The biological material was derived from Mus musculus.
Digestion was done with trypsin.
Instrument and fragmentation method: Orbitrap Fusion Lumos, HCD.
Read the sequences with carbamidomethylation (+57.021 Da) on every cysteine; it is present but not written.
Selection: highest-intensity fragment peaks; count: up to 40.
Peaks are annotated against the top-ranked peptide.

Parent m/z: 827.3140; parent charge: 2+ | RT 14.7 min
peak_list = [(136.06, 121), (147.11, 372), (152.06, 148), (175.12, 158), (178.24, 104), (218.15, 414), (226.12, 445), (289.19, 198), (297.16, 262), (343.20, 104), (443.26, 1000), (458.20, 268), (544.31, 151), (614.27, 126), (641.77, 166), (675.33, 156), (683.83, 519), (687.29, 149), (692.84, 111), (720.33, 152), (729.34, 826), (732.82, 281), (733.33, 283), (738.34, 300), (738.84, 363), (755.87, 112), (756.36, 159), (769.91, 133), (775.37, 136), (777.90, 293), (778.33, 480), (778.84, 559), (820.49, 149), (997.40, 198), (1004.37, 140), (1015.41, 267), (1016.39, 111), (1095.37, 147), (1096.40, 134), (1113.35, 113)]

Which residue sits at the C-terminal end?
Lysine (K)

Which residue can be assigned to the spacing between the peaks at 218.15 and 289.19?
The spacing comes out at 71.04. That corresponds to alanine (A), residue mass 71.04.

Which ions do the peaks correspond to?
147.11  y1 +K
218.15  y2 +A
289.19  y3 +A
443.26  y5 +PG
544.31  y6 +T
775.37  y8 +AC
641.77  y12-H3PO4++
614.27  b5-H3PO4
226.12  PGA internal
297.16  PGAA internal

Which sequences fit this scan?
LCS(ph)RDS(ph)ACTPGAAK - very likely